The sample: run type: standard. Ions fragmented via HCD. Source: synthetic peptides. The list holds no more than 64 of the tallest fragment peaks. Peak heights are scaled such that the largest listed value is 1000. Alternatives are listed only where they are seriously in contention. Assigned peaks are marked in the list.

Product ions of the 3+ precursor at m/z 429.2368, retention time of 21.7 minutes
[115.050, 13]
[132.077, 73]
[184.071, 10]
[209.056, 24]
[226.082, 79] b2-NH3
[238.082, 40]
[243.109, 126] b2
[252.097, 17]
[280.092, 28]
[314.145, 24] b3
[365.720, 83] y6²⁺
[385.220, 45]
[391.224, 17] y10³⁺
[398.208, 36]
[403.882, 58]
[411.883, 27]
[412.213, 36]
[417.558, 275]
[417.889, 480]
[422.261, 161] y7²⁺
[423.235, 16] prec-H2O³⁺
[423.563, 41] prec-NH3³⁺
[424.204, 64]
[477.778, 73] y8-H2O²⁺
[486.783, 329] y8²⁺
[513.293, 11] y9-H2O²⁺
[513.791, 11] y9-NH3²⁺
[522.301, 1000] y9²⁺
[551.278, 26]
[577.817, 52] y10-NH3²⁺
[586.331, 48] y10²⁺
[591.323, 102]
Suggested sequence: NQAEINAIRTR
Probability correct: 0.99
Formula: C52H92N20O18
Error: -1.0 ppm
Cleavages seen: 5 of 10
Observed mass: 1284.689 Da